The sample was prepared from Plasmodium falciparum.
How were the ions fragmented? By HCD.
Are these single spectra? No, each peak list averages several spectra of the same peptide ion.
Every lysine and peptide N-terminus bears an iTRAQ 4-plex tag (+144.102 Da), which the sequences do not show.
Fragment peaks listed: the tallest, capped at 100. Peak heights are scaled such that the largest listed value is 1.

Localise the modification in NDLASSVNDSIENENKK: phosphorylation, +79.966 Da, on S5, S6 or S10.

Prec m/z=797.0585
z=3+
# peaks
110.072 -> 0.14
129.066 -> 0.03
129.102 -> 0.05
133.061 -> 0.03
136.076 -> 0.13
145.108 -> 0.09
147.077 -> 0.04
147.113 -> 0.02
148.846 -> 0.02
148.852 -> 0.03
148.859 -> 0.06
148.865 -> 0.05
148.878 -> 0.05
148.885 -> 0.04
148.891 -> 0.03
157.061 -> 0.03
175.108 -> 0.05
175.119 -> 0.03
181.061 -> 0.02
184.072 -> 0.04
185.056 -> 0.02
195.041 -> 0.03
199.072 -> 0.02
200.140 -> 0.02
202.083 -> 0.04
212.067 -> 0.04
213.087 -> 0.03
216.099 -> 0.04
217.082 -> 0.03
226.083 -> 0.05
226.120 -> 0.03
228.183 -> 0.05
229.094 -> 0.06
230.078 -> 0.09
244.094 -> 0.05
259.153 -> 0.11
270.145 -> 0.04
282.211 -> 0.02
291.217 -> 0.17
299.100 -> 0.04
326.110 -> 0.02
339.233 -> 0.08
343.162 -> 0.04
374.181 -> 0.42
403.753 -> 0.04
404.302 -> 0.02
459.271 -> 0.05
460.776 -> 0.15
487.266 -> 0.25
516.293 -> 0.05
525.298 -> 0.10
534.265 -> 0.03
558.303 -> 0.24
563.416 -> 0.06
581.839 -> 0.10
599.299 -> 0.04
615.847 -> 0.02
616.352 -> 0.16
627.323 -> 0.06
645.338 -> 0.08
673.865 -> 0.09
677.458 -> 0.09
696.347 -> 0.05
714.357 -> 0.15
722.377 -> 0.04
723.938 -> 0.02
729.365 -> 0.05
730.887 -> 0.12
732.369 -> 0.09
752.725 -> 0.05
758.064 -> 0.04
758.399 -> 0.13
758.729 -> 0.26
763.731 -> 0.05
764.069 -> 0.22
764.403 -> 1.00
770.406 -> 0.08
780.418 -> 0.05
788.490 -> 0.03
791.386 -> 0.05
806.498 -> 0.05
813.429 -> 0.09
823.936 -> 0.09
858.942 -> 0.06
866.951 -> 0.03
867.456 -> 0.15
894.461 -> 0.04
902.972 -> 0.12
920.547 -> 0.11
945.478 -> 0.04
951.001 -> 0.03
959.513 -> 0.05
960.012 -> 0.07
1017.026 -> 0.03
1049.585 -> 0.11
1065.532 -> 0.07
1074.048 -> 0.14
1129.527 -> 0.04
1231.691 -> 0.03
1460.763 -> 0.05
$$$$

Site = S10; peptide = NDLASSVNDS[+79.9663]IENENKK. It is S10, and not S6, that fits b6 at 732.369 and b8 at 945.478. For b5 at 645.338, b6 at 732.369 and b8 at 945.478, S10 gives a match and placement on S5 gives none.

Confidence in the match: 99%
Fragment assignments:
- whole tag, 145.108
- internal-ND-CO, 202.083
- internal-EN-CO, 216.099
- internal-EN-H2O, 226.083
- internal-ND, 230.078
- internal-EN, 244.094
- b1, 259.153
- y2 2+, 282.211
- y1, 291.217
- y3 2+, 339.233
- b2, 374.181
- y4 2+, 403.753
- a3, 459.271
- y5 2+, 460.776
- b3, 487.266
- y6-H2O 2+, 516.293
- y6 2+, 525.298
- b4, 558.303
- y2, 563.416
- y7 2+, 581.839
- y8-H3PO4 2+, 616.352
- b5-H2O, 627.323
- b5, 645.338
- y9-H3PO4 2+, 673.865
- y3, 677.458
- b6-H2O, 714.357
- y10-H3PO4 2+, 730.887
- b6, 732.369
- precursor-H3PO4 3+, 764.403
- y11-H3PO4 2+, 780.418
- y4-H2O, 788.490
- precursor-NH3 3+, 791.386
- y4, 806.498
- b7-H2O, 813.429
- y12-H3PO4 2+, 823.936
- y13-H3PO4 2+, 867.456
- y14-H3PO4 2+, 902.972
- y5, 920.547
- b8, 945.478
- y15-H3PO4 2+, 959.513
- y15-H3PO4 2+ 13C, 960.012
- y16-H3PO4 2+, 1017.026
- y6, 1049.585
- b10-H3PO4, 1129.527
- y8-H3PO4, 1231.691
- y10-H3PO4, 1460.763